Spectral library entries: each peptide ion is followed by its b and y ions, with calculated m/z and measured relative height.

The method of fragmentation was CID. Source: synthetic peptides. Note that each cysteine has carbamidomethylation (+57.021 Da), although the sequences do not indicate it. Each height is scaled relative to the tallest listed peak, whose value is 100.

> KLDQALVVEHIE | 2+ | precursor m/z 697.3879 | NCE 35
(242.186 2) "b2"
(261.145 4) "y2"
(357.213 7) "b3"
(398.203 10) "y3"
(455.256 2) "y8^2"
(485.272 3) "b4"
(527.246 11) "y4"
(556.309 5) "b5"
(567.319 100) "b10^2"
(576.798 2) "y10^2"
(623.861 56) "b11^2"
(626.314 18) "y5"
(633.340 5) "y11^2"
(669.393 16) "b6"
(725.383 10) "y6"
(768.461 17) "b7"
(838.467 9) "y7"
(867.530 14) "b8"
(909.504 7) "y8"
(996.572 27) "b9"
(1037.563 8) "y9"
(1133.631 13) "b10"
(1152.589 9) "y10"
(1246.715 2) "b11"
(1265.674 6) "y11"

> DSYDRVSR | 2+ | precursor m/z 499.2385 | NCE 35
(175.119 3) "y1"
(259.164 24) "y4^2"
(262.151 2) "y2"
(361.219 3) "y3"
(398.209 3) "y6^2"
(441.725 100) "y7^2"
(481.157 4) "b4"
(637.258 1) "b5"
(736.326 2) "b6"
(823.358 4) "b7"

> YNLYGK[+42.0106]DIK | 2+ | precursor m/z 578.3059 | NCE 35
(278.114 71) "b2"
(391.198 39) "b3"
(439.753 6) "y7^2"
(496.774 2) "y8^2"
(545.329 5) "y4"
(554.261 23) "b4"
(602.351 78) "y5"
(611.282 2) "b5"
(765.414 100) "y6"
(878.498 75) "y7"
(992.541 4) "y8"
(1009.499 1) "b8"

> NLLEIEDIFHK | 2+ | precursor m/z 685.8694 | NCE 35
(228.134 12) "b2"
(284.172 7) "y2"
(341.218 30) "b3"
(431.240 14) "y3"
(451.243 3) "y7^2"
(470.261 28) "b4"
(515.764 3) "y8^2"
(544.324 19) "y4"
(572.306 71) "y9^2"
(583.345 11) "b5"
(628.848 11) "y10^2"
(659.351 24) "y5"
(712.388 5) "b6"
(788.394 55) "y6"
(827.415 14) "b7"
(901.478 76) "y7"
(940.499 7) "b8"
(1030.520 100) "y8"
(1087.567 5) "b9"
(1143.604 68) "y9"
(1224.626 15) "b10"

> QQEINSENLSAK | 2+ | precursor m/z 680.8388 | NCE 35
(305.182 18) "y3"
(418.266 5) "y4"
(532.309 18) "y5"
(661.352 14) "y6"
(748.384 41) "y7"
(862.427 100) "y8"
(975.511 23) "y9"
(1104.553 18) "y10"

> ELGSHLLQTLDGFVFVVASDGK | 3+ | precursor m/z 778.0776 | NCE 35
(243.134 1) "b2"
(288.653 2) "y6^2"
(300.155 1) "b3"
(319.161 15) "y3"
(387.187 2) "b4"
(406.193 41) "y4"
(411.721 4) "y8^2"
(439.740 1) "b8^2"
(461.256 3) "y9^2"
(477.230 37) "y5"
(490.264 9) "b9^2"
(524.246 3) "b5"
(534.790 5) "y10^2"
(546.806 20) "b10^2"
(576.299 47) "y6"
(604.320 21) "b11^2"
(620.814 4) "y12^2"
(632.830 12) "b12^2"
(637.330 4) "b6"
(675.367 34) "y7"
(677.356 5) "y13^2"
(706.364 38) "b13^2"
(727.880 3) "y14^2"
(750.414 25) "b7"
(755.899 39) "b14^2"
(791.909 2) "y15^2"
(822.436 100) "y8"
(829.433 13) "b15^2"
(878.967 48) "b16^2"
(921.504 39) "y9"
(928.501 47) "b17^2"
(964.020 74) "b18^2"
(973.523 4) "y18^2"
(979.521 10) "b9"
(1007.536 60) "b19^2"
(1017.039 2) "y19^2"
(1045.549 9) "y20^2"
(1065.049 7) "b20^2"
(1068.572 8) "y10"
(1092.605 8) "b10"
(1093.560 11) "b21^2"
(1102.092 2) "y21^2"
(1125.594 13) "y11"
(1207.632 4) "b11"
(1240.621 24) "y12"
(1264.653 3) "b12"
(1411.722 3) "b13"
(1510.790 1) "b14"

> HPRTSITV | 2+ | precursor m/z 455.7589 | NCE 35
(219.134 23) "y2"
(235.119 9) "b2"
(290.154 2) "b5^2"
(332.218 12) "y3"
(346.696 18) "b6^2"
(387.229 15) "y7^2"
(391.220 2) "b3"
(397.219 97) "b7^2"
(579.300 3) "b5"
(676.399 13) "y6"
(692.384 35) "b6"
(773.452 100) "y7"
(793.432 8) "b7"

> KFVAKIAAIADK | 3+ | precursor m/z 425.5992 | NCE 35
(147.113 5) "y1"
(259.153 4) "y5^2"
(262.140 2) "y2"
(276.171 2) "b2"
(287.689 4) "b5^2"
(294.671 2) "y6^2"
(333.177 7) "y3"
(344.231 11) "b6^2"
(351.213 18) "y7^2"
(375.239 2) "b3"
(379.750 6) "b7^2"
(415.261 4) "y8^2"
(446.261 21) "y4"
(450.779 10) "y9^2"
(471.810 3) "b9^2"
(500.314 21) "y10^2"
(507.329 2) "b10^2"
(517.298 29) "y5"
(564.842 22) "b11^2"
(573.848 86) "y11^2"
(574.371 100) "b5"
(588.335 43) "y6"
(687.455 2) "b6"
(701.419 9) "y7"
(829.529 2) "b8"
(900.551 3) "y9"